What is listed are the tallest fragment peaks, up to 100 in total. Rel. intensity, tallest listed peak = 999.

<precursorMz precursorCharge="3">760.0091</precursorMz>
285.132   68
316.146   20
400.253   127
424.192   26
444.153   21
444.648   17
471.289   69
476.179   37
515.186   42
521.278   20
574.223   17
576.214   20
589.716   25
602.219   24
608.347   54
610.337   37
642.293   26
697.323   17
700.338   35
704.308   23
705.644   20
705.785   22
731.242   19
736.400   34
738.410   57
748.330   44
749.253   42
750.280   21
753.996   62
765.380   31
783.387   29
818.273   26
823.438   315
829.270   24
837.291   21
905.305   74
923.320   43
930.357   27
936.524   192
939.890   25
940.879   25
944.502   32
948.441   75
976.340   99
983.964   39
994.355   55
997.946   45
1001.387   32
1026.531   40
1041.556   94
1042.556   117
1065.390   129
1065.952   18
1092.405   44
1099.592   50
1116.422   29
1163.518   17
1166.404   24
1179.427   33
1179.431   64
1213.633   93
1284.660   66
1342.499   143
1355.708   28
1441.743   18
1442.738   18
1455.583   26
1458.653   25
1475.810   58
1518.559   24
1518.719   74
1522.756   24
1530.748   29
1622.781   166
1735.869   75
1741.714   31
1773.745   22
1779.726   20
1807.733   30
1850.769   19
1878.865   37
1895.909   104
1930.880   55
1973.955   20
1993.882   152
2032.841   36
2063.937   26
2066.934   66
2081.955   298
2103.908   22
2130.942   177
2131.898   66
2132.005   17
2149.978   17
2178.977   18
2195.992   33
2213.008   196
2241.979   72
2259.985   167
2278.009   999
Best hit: FHDDSM[+15.9949]SSAANYISQHAPGVK (confidence 99%)
Matched intensity: 57% | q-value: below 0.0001 | Source protein: Complement component 5 (c5, A0A8C9XJE4) | Order not shown by the fragments: P18-G19
Labelled peaks:
m/z 400.253: y4
m/z 471.289: y5
m/z 608.347: y6
m/z 736.400: y7
m/z 823.438: y8
m/z 936.524: y9
m/z 1099.592: y10
m/z 1213.633: y11
m/z 1284.660: y12
m/z 1355.708: y13
m/z 1442.738: y14
m/z 765.380: y15++
m/z 1878.865: y18
m/z 1993.882: y19
m/z 2130.942: y20
m/z 285.132: b2
m/z 515.186: b4
m/z 602.219: b5
m/z 749.253: b6
m/z 923.320: b8
m/z 994.355: b9
m/z 1065.390: b10
m/z 1179.431: b11
m/z 1342.499: b12
m/z 1455.583: b13
m/z 1807.733: b16
m/z 939.890: b17++
m/z 2032.841: b19
m/z 2131.898: b20
m/z 2066.934: y20-CH4SO
m/z 731.242: b6-H2O
m/z 818.273: b7-H2O
m/z 905.305: b8-H2O
m/z 930.357: b9-CH4SO
m/z 976.340: b9-H2O
m/z 1001.387: b10-CH4SO
m/z 574.223: a5
m/z 1779.726: a16
m/z 2103.908: a20
m/z 753.996: p-H2O+++
m/z 2278.009: p
m/z 424.192: int. SQHA

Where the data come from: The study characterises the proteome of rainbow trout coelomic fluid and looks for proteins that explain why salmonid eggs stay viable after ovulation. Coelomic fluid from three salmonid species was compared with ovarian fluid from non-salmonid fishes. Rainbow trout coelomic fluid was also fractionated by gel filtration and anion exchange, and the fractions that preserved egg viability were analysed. Proteins were cut into peptides with trypsin. Data were collected on timsTOF Pro.